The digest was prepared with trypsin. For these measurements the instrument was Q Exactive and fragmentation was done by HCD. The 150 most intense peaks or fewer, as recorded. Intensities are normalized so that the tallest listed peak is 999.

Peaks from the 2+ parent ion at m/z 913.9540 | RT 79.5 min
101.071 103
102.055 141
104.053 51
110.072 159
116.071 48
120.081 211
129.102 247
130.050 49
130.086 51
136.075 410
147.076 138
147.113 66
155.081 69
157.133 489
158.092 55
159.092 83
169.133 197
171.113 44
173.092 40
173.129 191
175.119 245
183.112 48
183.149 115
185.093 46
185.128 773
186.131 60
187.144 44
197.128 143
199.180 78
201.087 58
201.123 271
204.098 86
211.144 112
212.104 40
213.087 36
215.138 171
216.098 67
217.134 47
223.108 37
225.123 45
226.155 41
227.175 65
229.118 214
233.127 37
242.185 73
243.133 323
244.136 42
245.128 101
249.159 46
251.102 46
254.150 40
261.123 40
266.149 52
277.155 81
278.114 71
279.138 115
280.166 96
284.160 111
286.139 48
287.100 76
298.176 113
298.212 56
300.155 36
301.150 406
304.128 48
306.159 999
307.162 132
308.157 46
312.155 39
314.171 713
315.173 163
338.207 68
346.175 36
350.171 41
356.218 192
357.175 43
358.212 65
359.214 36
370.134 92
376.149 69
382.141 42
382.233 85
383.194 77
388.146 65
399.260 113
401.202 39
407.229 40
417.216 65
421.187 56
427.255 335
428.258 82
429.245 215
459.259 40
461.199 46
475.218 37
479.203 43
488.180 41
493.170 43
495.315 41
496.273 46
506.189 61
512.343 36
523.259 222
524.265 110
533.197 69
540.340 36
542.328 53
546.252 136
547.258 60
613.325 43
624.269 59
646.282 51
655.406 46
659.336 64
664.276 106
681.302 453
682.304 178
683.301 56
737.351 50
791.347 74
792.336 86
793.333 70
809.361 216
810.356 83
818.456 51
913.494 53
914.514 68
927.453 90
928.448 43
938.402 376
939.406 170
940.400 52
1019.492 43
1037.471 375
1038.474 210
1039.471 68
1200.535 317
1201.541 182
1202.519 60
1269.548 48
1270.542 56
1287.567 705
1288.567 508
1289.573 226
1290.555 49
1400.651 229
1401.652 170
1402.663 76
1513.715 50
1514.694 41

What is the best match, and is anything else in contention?
ALELLSYVEQPYDMR
ID confidence: 99%

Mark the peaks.
101.07 (imm(Q)), 102.06 (imm(E)), 104.05 (imm(M)), 136.08 (imm(Y)), 157.13 (a2), 158.09 (y1-17), 173.13 (internal-LS-28), 175.12 (y1), 183.11 (internal-LS-18), 185.13 (b2), 186.13 (b2 M+1), 199.18 (internal-LL-28), 201.12 (internal-LS), 215.14 (internal-LE-28), 223.11 (internal-SY-28), 225.12 (internal-LE-18), 227.18 (internal-LL), 229.12 (internal-VE), 233.13 (internal-PY-28), 243.13 (internal-LE), 244.14 (internal-LE M+1), 251.10 (internal-SY), 261.12 (internal-PY), 306.16 (y2), 307.16 (y2 M+1), 314.17 (b3), 315.17 (b3 M+1), 338.21 (internal-LEL-18), 350.17 (internal-SYV), 356.22 (internal-LEL), 357.18 (internal-VEQ), 376.15 (internal-PYD), 399.26 (a4), 421.19 (y3), 427.26 (b4), 428.26 (b4 M+1), 512.34 (a5), 540.34 (b5), 664.28 (y5-17), 681.30 (y5), 682.30 (y5 M+1), 683.30 (y5 M+2), 791.35 (y6-18), 792.34 (y6-17), 793.33 (y6-17 M+1), 809.36 (y6), 938.40 (y7), 939.41 (y7 M+1), 1037.47 (y8), 1038.47 (y8 M+1), 1039.47 (y8 M+2), 1200.54 (y9), 1201.54 (y9 M+1), 1269.55 (y10-18), 1270.54 (y10-17), 1287.57 (y10), 1288.57 (y10 M+1), 1289.57 (y10 M+2), 1400.65 (y11), 1401.65 (y11 M+1), 1402.66 (y11 M+2)

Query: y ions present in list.
y1, y2, y3, y5, y6, y7, y8, y9, y10 and y11.

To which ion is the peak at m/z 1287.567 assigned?
m/z 1287.567 is due to y10, that is, the last 10 residues (SYVEQPYDMR), charge 1+.

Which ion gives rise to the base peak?
m/z 306.159 is assigned as y2, that is, the last 2 residues (MR), charge 1+.

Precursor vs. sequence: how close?
The error is +0.8 ppm relative to the theoretical m/z of 913.9533.